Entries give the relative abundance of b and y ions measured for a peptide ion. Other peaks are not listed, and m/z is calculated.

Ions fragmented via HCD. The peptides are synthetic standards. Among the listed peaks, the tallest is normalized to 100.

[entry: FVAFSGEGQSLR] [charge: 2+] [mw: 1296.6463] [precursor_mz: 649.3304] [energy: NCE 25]
MZ=175.119|INT=5.0 = y1
MZ=247.144|INT=91.0 = b2
MZ=288.203|INT=2.0 = y2
MZ=318.181|INT=63.0 = b3
MZ=375.235|INT=8.0 = y3
MZ=417.209|INT=5.0 = y8²⁺
MZ=465.250|INT=9.0 = b4
MZ=490.743|INT=9.0 = y9²⁺
MZ=503.294|INT=3.0 = y4
MZ=526.262|INT=17.0 = y10²⁺
MZ=552.282|INT=6.0 = b5
MZ=560.315|INT=20.0 = y5
MZ=575.796|INT=4.0 = y11²⁺
MZ=689.358|INT=9.0 = y6
MZ=738.346|INT=2.0 = b7
MZ=746.379|INT=45.0 = y7
MZ=833.411|INT=81.0 = y8
MZ=923.426|INT=1.0 = b9
MZ=980.480|INT=48.0 = y9
MZ=1051.517|INT=100.0 = y10
MZ=1150.585|INT=2.0 = y11

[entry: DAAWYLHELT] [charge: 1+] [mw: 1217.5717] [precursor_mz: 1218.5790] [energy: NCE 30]
MZ=187.071|INT=4.0 = b2
MZ=258.108|INT=20.0 = b3
MZ=444.188|INT=53.0 = b4
MZ=499.251|INT=90.0 = y4
MZ=607.251|INT=57.0 = b5
MZ=612.335|INT=25.0 = y5
MZ=720.335|INT=37.0 = b6
MZ=775.398|INT=13.0 = y6
MZ=857.394|INT=64.0 = b7
MZ=961.478|INT=5.0 = y7
MZ=986.437|INT=100.0 = b8
MZ=1099.521|INT=34.0 = b9

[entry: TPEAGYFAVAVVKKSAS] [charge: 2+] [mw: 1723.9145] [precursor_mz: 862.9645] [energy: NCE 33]
MZ=199.108|INT=100.0 = b2
MZ=328.150|INT=96.0 = b3
MZ=392.214|INT=71.0 = y4
MZ=399.187|INT=36.0 = b4
MZ=456.209|INT=26.0 = b5
MZ=520.309|INT=95.0 = y5
MZ=619.272|INT=36.0 = b6
MZ=619.377|INT=55.0 = y6
MZ=699.393|INT=11.0 = y14²⁺
MZ=718.446|INT=27.0 = y7
MZ=766.341|INT=18.0 = b7
MZ=774.925|INT=25.0 = b15²⁺
MZ=789.483|INT=57.0 = y8
MZ=812.441|INT=49.0 = y16²⁺
MZ=837.378|INT=28.0 = b8
MZ=888.551|INT=32.0 = y9
MZ=936.446|INT=29.0 = b9
MZ=959.588|INT=37.0 = y10
MZ=1007.483|INT=28.0 = b10
MZ=1106.657|INT=44.0 = y11
MZ=1269.720|INT=18.0 = y12
MZ=1326.742|INT=39.0 = y13
MZ=1397.779|INT=29.0 = y14
MZ=1526.821|INT=13.0 = y15

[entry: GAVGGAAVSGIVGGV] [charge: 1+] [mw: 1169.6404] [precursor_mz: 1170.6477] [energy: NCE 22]
MZ=331.198|INT=3.0 = y4
MZ=413.214|INT=3.0 = b6
MZ=484.251|INT=17.0 = b7
MZ=501.303|INT=2.0 = y6
MZ=583.320|INT=48.0 = b8
MZ=588.335|INT=27.0 = y7
MZ=670.352|INT=28.0 = b9
MZ=687.404|INT=15.0 = y8
MZ=727.373|INT=15.0 = b10
MZ=758.441|INT=10.0 = y9
MZ=829.478|INT=2.0 = y10
MZ=840.457|INT=94.0 = b11
MZ=886.499|INT=3.0 = y11
MZ=939.526|INT=100.0 = b12
MZ=943.521|INT=14.0 = y12
MZ=996.547|INT=31.0 = b13
MZ=1042.589|INT=6.0 = y13
MZ=1053.569|INT=19.0 = b14

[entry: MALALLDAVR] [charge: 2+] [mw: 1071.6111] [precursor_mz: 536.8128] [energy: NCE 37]
MZ=175.119|INT=26.0 = y1
MZ=203.085|INT=88.0 = b2
MZ=274.187|INT=4.0 = y2
MZ=316.169|INT=44.0 = b3
MZ=345.224|INT=58.0 = y3
MZ=387.206|INT=11.0 = b4
MZ=460.251|INT=34.0 = y4
MZ=573.336|INT=62.0 = y5
MZ=686.420|INT=80.0 = y6
MZ=757.457|INT=100.0 = y7
MZ=870.541|INT=53.0 = y8
MZ=941.578|INT=28.0 = y9

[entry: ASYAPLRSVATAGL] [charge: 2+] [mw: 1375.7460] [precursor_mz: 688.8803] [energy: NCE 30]
MZ=132.102|INT=21.0 = y1
MZ=159.076|INT=6.0 = b2
MZ=189.123|INT=44.0 = y2
MZ=260.160|INT=17.0 = y3
MZ=322.140|INT=44.0 = b3
MZ=361.208|INT=9.0 = y4
MZ=393.177|INT=25.0 = b4
MZ=432.245|INT=3.0 = y5
MZ=473.261|INT=5.0 = b9²⁺
MZ=492.795|INT=9.0 = y10²⁺
MZ=508.780|INT=5.0 = b10²⁺
MZ=531.314|INT=1.0 = y6
MZ=559.304|INT=8.0 = b11²⁺
MZ=603.314|INT=2.0 = b6
MZ=623.333|INT=2.0 = b13²⁺
MZ=759.415|INT=5.0 = b7
MZ=774.447|INT=4.0 = y8
MZ=846.447|INT=4.0 = b8
MZ=887.531|INT=3.0 = y9
MZ=945.515|INT=17.0 = b9
MZ=984.584|INT=100.0 = y10
MZ=1016.552|INT=29.0 = b10
MZ=1055.621|INT=18.0 = y11
MZ=1117.600|INT=21.0 = b11
MZ=1188.637|INT=18.0 = b12
MZ=1218.684|INT=5.0 = y12
MZ=1245.659|INT=12.0 = b13

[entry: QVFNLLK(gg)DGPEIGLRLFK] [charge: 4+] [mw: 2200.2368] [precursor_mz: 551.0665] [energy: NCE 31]
MZ=147.113|INT=10.0 = y1
MZ=228.134|INT=8.0 = b2
MZ=294.181|INT=4.0 = y2
MZ=358.222|INT=5.0 = y9³⁺
MZ=367.240|INT=1.0 = y6²⁺
MZ=375.203|INT=6.0 = b3
MZ=377.229|INT=2.0 = y10³⁺
MZ=407.265|INT=2.0 = y3
MZ=423.782|INT=11.0 = y7²⁺
MZ=488.303|INT=5.0 = y8²⁺
MZ=489.246|INT=5.0 = b4
MZ=496.284|INT=35.0 = y12³⁺
MZ=533.979|INT=28.0 = y13³⁺
MZ=536.829|INT=32.0 = y9²⁺
MZ=563.366|INT=3.0 = y4
MZ=565.340|INT=62.0 = y10²⁺
MZ=571.673|INT=11.0 = y14³⁺
MZ=602.330|INT=9.0 = b5
MZ=609.688|INT=7.0 = y15³⁺
MZ=622.854|INT=100.0 = y11²⁺
MZ=658.711|INT=14.0 = y16³⁺
MZ=676.450|INT=4.0 = y5
MZ=685.718|INT=3.0 = b17³⁺
MZ=715.414|INT=12.0 = b6
MZ=733.472|INT=31.0 = y6
MZ=743.922|INT=71.0 = y12²⁺
MZ=800.464|INT=27.0 = y13²⁺
MZ=846.556|INT=10.0 = y7
MZ=857.007|INT=9.0 = y14²⁺
MZ=914.028|INT=6.0 = y15²⁺
MZ=975.599|INT=2.0 = y8
MZ=1129.673|INT=4.0 = y10
MZ=1244.700|INT=3.0 = y11

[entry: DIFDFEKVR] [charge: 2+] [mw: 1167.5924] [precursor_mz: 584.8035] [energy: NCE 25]
MZ=175.119|INT=7.0 = y1
MZ=229.118|INT=29.0 = b2
MZ=274.187|INT=5.0 = y2
MZ=339.700|INT=3.0 = y5²⁺
MZ=376.187|INT=6.0 = b3
MZ=397.214|INT=6.0 = y6²⁺
MZ=402.282|INT=9.0 = y3
MZ=470.748|INT=100.0 = y7²⁺
MZ=491.214|INT=7.0 = b4
MZ=527.290|INT=21.0 = y8²⁺
MZ=531.325|INT=11.0 = y4
MZ=638.282|INT=3.0 = b5
MZ=678.393|INT=22.0 = y5
MZ=767.325|INT=3.0 = b6
MZ=793.420|INT=38.0 = y6
MZ=940.489|INT=57.0 = y7
MZ=994.488|INT=4.0 = b8

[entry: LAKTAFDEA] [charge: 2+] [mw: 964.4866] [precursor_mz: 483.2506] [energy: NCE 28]
MZ=185.128|INT=83.0 = b2
MZ=219.098|INT=26.0 = y2
MZ=313.223|INT=12.0 = b3
MZ=334.124|INT=12.0 = y3
MZ=374.205|INT=53.0 = b7²⁺
MZ=438.727|INT=88.0 = b8²⁺
MZ=481.193|INT=11.0 = y4
MZ=485.308|INT=29.0 = b5
MZ=632.377|INT=51.0 = b6
MZ=747.404|INT=100.0 = b7
MZ=781.373|INT=79.0 = y7
MZ=852.410|INT=56.0 = y8
MZ=876.446|INT=36.0 = b8

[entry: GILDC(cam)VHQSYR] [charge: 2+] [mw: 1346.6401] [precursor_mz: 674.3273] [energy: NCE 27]
MZ=171.113|INT=25.0 = b2
MZ=175.119|INT=33.0 = y1
MZ=338.182|INT=8.0 = y2
MZ=345.670|INT=10.0 = y5²⁺
MZ=399.224|INT=7.0 = b4
MZ=425.214|INT=26.0 = y3
MZ=475.219|INT=31.0 = y7²⁺
MZ=532.733|INT=29.0 = y8²⁺
MZ=553.273|INT=40.0 = y4
MZ=589.275|INT=100.0 = y9²⁺
MZ=645.817|INT=8.0 = y10²⁺
MZ=658.323|INT=9.0 = b6
MZ=690.332|INT=77.0 = y5
MZ=789.400|INT=25.0 = y6
MZ=795.382|INT=15.0 = b7
MZ=923.440|INT=14.0 = b8
MZ=949.431|INT=28.0 = y7
MZ=1064.458|INT=50.0 = y8
MZ=1177.542|INT=22.0 = y9

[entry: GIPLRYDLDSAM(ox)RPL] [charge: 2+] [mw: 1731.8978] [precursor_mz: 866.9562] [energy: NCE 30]
MZ=171.113|INT=6.0 = b2
MZ=229.155|INT=42.0 = y2
MZ=268.166|INT=3.0 = b3
MZ=385.256|INT=8.0 = y3
MZ=537.351|INT=14.0 = b5
MZ=690.360|INT=82.0 = y6
MZ=752.882|INT=53.0 = b13²⁺
MZ=781.903|INT=12.0 = y13²⁺
MZ=801.409|INT=5.0 = b14²⁺
MZ=815.441|INT=63.0 = b7
MZ=918.471|INT=22.0 = y8
MZ=1043.552|INT=100.0 = b9
MZ=1196.562|INT=7.0 = y10
MZ=1201.621|INT=10.0 = b11